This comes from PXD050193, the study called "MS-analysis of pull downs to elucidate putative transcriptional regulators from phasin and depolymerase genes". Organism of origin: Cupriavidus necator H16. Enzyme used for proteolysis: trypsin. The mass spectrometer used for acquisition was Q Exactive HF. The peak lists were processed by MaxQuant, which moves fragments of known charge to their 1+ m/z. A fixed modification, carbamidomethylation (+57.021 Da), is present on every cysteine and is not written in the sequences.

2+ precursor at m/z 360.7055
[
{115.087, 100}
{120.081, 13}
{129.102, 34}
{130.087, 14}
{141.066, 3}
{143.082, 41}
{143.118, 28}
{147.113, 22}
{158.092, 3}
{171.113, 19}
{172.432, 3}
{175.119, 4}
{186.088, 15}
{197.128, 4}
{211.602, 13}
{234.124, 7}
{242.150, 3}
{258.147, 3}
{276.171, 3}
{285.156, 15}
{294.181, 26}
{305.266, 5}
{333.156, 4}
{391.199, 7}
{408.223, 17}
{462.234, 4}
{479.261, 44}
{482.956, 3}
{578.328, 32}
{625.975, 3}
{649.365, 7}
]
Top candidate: AAVANFK
Chance of being right: 99%
Modified residues: none
Chemical formula: C33H53N9O9
Mass error: -0.2 ppm
Intensity explained: 91%
Cleavages seen: 6 of 6
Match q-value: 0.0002
Protein's organism: Cupriavidus necator
Neutral mass: 719.396 Da
Ion assignments: a2 = 115.087 | immonium F = 120.081 | y1-18 = 129.102 | y1-17 = 130.087 | b2 = 143.082 | internal-AV-28 = 143.118 | y1 = 147.113 | internal-AN-28 = 158.092 | internal-AV = 171.113 | internal-AN = 186.088 | b3 = 242.150 | y2-18 = 276.171 | internal-VAN = 285.156 | y2 = 294.181 | internal-ANF = 333.156 | y3-17 = 391.199 | y3 = 408.223 | y4-17 = 462.234 | y4 = 479.261 | y5 = 578.328 | y6 = 649.365